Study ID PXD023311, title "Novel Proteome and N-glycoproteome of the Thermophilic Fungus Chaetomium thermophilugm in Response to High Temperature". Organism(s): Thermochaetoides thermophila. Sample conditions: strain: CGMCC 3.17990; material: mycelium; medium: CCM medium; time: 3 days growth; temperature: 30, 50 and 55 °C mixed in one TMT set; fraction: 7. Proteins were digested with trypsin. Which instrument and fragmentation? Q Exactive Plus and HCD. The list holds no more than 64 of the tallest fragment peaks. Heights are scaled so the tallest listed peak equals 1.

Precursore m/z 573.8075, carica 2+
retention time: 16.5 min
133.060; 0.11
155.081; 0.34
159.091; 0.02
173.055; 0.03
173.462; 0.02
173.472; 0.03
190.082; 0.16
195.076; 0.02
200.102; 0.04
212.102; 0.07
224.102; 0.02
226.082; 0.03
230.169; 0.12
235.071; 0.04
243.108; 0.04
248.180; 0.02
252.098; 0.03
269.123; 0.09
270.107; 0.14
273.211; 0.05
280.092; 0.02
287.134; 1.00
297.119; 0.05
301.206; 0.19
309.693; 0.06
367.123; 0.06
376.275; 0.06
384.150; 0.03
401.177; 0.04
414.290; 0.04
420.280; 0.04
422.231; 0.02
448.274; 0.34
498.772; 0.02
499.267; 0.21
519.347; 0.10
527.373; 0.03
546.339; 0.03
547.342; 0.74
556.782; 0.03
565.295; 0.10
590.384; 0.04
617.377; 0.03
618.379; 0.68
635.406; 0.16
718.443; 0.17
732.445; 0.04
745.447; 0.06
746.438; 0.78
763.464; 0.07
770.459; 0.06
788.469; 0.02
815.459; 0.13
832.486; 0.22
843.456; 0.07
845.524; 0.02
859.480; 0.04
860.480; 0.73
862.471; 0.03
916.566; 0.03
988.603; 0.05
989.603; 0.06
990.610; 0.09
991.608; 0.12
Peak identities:
- 133.060: y1
- 155.081: PG internal
- 173.055: y2-NH3
- 190.082: y2
- 200.102: AQ internal
- 212.102: NP internal
- 230.169: tag ion
- 243.108: QN internal
- 269.123: y3-H2O
- 270.107: y3-NH3
- 273.211: a1
- 287.134: y3
- 301.206: b1
- 384.150: y4-NH3
- 401.177: y4
- 420.280: a2
- 448.274: b2
- 519.347: a3
- 547.342: b3
- 565.295: precursor-NH3++
- 590.384: a4
- 618.379: b4
- 718.443: a5
- 746.438: b5
- 832.486: a6
- 843.456: b6-NH3
- 860.480: b6
Proposed peptide: [TMT6plex]-AFVAQNPGN (prob. 0.99)
Molecular formula: C48[13C]4H80N13[15N]O15; Calculated mass: 1145.6032 Da; Precursor mass error: -2.4 ppm; Share of listed intensity explained: 77%; Bonds covered: 8 of 8; Source protein: Malate dehydrogenase (CTHT_0032190, G0S4Z3); Protein positions: 328-336; Taxon: Chaetomium thermophilum; Stretches of unproven order: none